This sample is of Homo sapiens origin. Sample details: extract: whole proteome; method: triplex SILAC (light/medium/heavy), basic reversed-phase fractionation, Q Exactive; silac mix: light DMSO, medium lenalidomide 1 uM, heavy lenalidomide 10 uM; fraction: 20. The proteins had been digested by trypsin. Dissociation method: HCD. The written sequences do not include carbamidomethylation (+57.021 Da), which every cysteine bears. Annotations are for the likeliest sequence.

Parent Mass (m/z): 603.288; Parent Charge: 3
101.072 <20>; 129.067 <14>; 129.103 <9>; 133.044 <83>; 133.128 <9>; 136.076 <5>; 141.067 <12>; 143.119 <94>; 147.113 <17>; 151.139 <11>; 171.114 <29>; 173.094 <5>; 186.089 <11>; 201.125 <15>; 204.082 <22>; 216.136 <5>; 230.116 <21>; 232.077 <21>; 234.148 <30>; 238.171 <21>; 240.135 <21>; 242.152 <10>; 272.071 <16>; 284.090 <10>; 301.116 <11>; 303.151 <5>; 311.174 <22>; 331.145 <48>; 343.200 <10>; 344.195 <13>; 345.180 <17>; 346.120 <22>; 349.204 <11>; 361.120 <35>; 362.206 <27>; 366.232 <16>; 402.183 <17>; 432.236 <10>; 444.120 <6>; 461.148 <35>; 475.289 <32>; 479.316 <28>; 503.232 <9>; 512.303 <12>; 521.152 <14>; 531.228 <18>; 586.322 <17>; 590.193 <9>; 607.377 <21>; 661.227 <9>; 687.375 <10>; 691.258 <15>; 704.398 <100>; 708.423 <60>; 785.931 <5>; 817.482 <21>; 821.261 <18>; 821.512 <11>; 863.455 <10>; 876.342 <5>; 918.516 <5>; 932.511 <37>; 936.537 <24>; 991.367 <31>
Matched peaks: 147.11 = y1, 234.15 = y2, 362.21 = y3, 475.29 = y4, 704.40 = y6, 817.48 = y7, 932.51 = y8, 171.11 = b2, 331.15 = b3, 402.18 = b4, 531.23 = b5, 691.26 = b6, 876.34 = b8, 991.37 = b9, 129.10 = y1-H2O, 216.14 = y2-H2O, 344.20 = y3-H2O, 345.18 = y3-NH3, 173.09 = y3-NH3²⁺, 586.32 = y5-NH3, 687.38 = y6-NH3, 143.12 = a2, 303.15 = a3, 503.23 = a5, 186.09 = int GQ, 204.08 = int CA-CO, 230.12 = int TQ, 232.08 = int CA, 242.15 = int QL, 301.12 = int GQD, 343.20 = int LTQ, 346.12 = int CGQ, 361.12 = int CAE, 461.15 = int CGQD, 521.15 = int CAEC, 101.07 = imm. Q, 133.04 = imm. C(cam)
Interpretation: GLCAECGQDLTQLQSK (prob. 0.99)
Mods: only the fixed ones
Elemental formula: C72H122N22O28S2
Protein match: RNA polymerase II subunit A C-terminal domain phosphatase (CTDP1, Q9Y5B0)
Protein positions: 122-137
Order not shown by the fragments: G1-L2, G7-Q8, T11-Q12